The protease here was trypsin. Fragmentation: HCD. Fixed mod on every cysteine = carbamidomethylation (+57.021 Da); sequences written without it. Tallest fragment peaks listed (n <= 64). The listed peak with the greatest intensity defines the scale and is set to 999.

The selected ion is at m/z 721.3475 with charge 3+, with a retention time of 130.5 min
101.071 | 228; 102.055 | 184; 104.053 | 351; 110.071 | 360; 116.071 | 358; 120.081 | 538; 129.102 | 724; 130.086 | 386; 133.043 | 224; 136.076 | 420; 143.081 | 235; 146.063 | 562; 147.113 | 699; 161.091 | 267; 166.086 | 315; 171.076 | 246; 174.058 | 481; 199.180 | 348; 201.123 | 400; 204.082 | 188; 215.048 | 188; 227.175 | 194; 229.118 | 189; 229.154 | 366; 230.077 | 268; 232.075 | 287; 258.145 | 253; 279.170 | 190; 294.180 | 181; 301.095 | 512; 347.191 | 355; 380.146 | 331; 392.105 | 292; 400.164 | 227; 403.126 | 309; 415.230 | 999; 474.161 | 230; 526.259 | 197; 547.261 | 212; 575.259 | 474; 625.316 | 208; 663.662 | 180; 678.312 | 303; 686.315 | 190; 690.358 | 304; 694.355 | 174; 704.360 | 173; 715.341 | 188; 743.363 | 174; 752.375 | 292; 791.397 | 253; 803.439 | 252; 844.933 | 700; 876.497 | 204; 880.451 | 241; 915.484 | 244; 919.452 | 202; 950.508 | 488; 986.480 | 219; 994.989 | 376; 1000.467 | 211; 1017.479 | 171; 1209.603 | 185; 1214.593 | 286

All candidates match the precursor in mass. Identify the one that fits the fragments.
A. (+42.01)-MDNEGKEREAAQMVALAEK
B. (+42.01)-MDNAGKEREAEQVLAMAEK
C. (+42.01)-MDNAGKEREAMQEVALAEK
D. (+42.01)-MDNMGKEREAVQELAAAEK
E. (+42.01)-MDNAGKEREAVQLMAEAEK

It is E, (+42.01)-MDNAGKEREAVQLMAEAEK. A count of matched b and y ions gives 6 for A, 9 for B, 9 for C, 6 for D and 14 for E.

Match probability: 0.99
Peak labels: y1-H2O at 129.102, y15++ at 844.933, y1 at 147.113, a1 at 146.063, b1 at 174.058, y1-NH3 at 130.086, y18++ at 994.989, y3 at 347.191, imm. M at 104.053, b3 at 403.126, y6 at 678.312, y13++ at 752.375, y2-H2O at 258.145, y7 at 791.397, y16++ at 880.451, b4 at 474.161, imm. Q at 101.071, y18-NH3++ at 986.480, y5 at 547.261, y17+++ at 625.316, y8 at 919.452, b12++ at 686.315, prec-H2O+++ at 715.341, imm. E at 102.055, y18+++ at 663.662, y13-H2O++ at 743.363